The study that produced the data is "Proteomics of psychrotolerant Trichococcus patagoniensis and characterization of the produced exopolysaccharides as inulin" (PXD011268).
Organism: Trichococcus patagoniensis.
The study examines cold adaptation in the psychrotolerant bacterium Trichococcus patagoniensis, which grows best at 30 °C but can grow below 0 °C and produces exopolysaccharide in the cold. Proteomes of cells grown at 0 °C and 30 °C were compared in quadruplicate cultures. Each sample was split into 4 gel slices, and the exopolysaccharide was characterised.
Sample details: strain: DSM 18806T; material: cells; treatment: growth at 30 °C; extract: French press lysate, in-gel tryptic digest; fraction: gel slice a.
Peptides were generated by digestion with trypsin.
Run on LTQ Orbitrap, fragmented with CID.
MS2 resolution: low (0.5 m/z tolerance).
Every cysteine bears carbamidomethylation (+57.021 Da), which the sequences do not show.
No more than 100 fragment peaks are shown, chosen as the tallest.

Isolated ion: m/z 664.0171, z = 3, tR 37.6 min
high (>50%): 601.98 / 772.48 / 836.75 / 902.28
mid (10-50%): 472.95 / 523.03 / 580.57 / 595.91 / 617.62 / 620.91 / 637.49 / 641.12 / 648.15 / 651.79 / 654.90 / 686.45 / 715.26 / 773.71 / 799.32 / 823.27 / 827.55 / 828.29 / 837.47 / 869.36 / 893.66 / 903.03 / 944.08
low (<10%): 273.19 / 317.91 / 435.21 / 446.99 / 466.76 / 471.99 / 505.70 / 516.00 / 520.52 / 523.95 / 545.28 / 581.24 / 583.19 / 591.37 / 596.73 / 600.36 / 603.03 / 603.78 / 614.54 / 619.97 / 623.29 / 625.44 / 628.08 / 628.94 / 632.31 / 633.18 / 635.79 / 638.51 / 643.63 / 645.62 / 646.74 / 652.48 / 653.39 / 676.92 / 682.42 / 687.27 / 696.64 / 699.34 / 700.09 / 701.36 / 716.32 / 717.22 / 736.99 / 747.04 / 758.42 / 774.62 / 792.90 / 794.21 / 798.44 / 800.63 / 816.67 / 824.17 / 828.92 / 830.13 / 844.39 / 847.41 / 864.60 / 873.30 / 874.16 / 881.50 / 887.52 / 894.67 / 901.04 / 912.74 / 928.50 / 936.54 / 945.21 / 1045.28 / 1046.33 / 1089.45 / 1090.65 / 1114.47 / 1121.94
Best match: DAMENGVLAGYPLVDVKAK
Confidence in the match: 99%
Other contenders: n/a
Molecular formula: C88H144N22O28S
Calculated monoisotopic mass: 1989.0241 Da
Precursor error: +2.7 ppm
Explained intensity: 39%
Bonds covered: 8 of 18
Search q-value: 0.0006
Protein's organism: Trichococcus patagoniensis
Precursor neutral mass: 1989.029 Da
Fragment matches:
601.98: y17 3+
836.75: y16 2+
902.28: y17 2+
772.48: y7
715.26: y14 2+
637.49: y12 2+
823.27: b16 2+
893.66: y17-H2O 2+
869.36: y8
446.99: b4
717.22: b7